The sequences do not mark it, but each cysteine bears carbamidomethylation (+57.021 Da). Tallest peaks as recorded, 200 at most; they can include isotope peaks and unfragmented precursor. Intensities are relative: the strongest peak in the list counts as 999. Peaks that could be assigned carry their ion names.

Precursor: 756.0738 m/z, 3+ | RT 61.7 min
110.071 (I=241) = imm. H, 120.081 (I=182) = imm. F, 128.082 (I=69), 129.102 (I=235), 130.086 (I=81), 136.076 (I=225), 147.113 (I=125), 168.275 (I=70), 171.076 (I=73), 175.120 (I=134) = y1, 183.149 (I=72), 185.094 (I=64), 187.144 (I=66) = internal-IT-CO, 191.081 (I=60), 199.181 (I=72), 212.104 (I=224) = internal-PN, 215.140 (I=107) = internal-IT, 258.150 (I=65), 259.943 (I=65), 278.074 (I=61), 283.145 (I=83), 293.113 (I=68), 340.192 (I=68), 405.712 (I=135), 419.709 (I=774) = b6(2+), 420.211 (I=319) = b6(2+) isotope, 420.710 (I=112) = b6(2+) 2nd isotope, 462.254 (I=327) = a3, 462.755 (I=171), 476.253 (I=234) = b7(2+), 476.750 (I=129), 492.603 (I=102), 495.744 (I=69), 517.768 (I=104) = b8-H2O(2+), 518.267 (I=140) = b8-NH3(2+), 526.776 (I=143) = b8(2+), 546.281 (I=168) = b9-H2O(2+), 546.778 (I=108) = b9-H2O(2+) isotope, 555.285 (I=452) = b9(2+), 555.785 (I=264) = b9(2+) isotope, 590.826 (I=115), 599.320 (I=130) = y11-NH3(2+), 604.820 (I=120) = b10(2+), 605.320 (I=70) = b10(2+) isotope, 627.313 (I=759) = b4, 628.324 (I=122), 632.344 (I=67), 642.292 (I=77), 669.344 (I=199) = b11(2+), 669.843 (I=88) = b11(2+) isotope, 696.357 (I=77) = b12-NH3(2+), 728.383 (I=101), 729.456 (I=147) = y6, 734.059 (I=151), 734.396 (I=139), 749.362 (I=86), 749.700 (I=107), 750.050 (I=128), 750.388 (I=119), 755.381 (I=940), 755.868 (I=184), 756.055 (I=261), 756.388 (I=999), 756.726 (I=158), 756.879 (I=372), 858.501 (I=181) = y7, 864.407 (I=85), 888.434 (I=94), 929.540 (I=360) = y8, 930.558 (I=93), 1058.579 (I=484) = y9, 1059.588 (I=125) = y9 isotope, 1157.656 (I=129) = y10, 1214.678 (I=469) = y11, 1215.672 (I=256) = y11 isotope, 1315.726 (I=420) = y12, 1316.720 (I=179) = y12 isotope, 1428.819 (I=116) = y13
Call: RWFHPNITGVEAENLLLTR - confident
Formula: C103H160N30O28
Cleavages seen: 10 of 18
Observed mass: 2265.200 Da
Order not fixed by the main ion series: R1-H4, P5-N6, N14-T18

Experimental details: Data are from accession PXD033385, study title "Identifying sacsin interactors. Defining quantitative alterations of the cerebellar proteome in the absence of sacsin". Organisms in this study: Homo sapiens and Mus musculus. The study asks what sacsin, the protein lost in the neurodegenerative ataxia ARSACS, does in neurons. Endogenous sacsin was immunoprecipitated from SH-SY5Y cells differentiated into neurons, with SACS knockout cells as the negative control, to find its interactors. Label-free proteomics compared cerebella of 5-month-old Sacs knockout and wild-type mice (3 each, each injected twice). Conditions of this sample: strain: C57BL/6; material: cerebellum; genotype: wild type; extract: whole tissue lysate (8 M urea); method: Orbitrap Exploris 480. Protease: trypsin. The data were collected using HCD fragmentation.